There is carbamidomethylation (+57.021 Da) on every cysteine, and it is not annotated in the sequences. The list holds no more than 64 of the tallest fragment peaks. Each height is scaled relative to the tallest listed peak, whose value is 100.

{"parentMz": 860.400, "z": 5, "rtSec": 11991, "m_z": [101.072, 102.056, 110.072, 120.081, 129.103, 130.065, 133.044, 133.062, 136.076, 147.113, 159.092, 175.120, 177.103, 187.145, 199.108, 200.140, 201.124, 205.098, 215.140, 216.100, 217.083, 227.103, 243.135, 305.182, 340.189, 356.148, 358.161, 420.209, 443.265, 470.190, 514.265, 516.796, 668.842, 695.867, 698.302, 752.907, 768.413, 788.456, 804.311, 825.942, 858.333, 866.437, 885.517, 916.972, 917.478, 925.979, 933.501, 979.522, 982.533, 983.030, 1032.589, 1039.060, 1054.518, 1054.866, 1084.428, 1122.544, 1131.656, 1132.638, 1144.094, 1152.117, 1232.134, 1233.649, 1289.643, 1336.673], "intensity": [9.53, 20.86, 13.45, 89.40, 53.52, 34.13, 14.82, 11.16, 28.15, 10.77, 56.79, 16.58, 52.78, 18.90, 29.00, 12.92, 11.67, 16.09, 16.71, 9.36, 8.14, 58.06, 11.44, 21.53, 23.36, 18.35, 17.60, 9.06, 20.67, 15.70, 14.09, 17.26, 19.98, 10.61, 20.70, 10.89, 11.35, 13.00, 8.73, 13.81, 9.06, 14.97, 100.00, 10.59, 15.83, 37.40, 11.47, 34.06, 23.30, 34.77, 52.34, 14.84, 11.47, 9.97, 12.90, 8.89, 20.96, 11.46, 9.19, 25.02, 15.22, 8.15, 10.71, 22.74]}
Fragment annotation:
mz,ion
147.113,y1
305.182,y3
420.209,y4
933.501,y9
695.867,y13++
825.942,y15++
925.979,y17++
982.533,y18++
1039.060,y19++
1152.117,y21++
768.413,y21+++
1232.134,y22++
1289.643,y23++
205.098,b2
129.103,y1-H2O
916.972,y17-H2O++
917.478,y17-NH3++
177.103,a2
340.189,internal-PEL
356.148,internal-EPE
443.265,internal-GKEK
470.190,internal-PEEN
698.302,internal-PEENLD
101.072,imm(Q)
102.056,imm(E)
120.081,imm(F)
133.044,imm(C(cam))
159.092,imm(W)
983.030,y18++ M+1
Top hit: GFTDADN(deam)TWEPEENLDCPELIEAFLNSQKAGKEKDGTK
Reliability: about even, 50%
Also possible: GFTDADNTWEPEEN(deam)LDCPELIEAFLNSQKAGKEKDGTK, less likely, 30%; GFTDADNTWEPEENLDCPELIEAFLNSQKAGKEKDGTK at M+1, less likely, 5%
Organism: Homo sapiens

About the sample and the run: Organism(s): Homo sapiens. Sample details: material: peripheral blood mononuclear cells; treatment: inflammatory stimulation; extract: nuclear proteins; method: Q Exactive LC-MS/MS. The protease here was trypsin. Fragmentation: HCD.